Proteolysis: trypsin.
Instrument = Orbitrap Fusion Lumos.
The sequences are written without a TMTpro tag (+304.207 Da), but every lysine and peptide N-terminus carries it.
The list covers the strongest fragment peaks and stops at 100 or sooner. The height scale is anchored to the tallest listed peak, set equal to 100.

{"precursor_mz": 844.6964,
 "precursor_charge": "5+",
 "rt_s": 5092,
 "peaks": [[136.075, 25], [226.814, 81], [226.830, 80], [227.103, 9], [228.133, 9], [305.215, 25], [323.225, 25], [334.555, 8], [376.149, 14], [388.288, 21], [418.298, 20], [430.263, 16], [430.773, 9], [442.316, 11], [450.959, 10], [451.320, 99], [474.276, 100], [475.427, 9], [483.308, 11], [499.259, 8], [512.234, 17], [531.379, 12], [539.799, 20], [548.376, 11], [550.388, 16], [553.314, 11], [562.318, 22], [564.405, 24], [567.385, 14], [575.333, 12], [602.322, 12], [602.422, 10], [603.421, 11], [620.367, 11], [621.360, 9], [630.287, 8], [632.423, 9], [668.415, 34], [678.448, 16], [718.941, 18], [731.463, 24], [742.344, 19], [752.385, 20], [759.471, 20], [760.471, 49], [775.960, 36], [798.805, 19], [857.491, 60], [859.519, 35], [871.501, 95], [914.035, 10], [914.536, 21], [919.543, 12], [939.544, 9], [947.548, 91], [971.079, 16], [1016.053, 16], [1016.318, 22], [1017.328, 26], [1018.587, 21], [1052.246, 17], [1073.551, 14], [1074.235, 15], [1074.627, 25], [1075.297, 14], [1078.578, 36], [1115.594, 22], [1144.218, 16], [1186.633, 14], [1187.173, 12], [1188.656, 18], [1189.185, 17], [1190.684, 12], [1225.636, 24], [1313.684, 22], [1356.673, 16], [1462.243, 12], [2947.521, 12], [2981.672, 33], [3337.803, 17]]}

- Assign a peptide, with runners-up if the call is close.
  LLAEAGYTADKPLTINLLYNTSDLHKK - 99%

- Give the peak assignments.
  136.075 -> imm(Y), 305.215 -> whole tag, 418.298 -> b1, 442.316 -> y2++, 451.320 -> y1, 531.379 -> b2, 567.385 -> y4++, 602.422 -> b3, 668.415 -> y6++, 718.941 -> y7++, 731.463 -> b4, 775.960 -> y8++, 857.491 -> y9++, 859.519 -> b6, 871.501 -> b11++, 914.035 -> y10++, 914.536 -> y10++ iso1, 1018.587 -> b14-NH3++, 1074.627 -> b15-H2O++

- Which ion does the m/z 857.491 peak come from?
  m/z 857.491 = y9++; the last 9 residues (YNTSDLHKK), charge 2+.

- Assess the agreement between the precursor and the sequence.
  From the calculated m/z, 844.6955, an error of +1.1 ppm follows.

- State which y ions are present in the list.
  y1, y2, y4, y6, y7, y8, y9 and y10.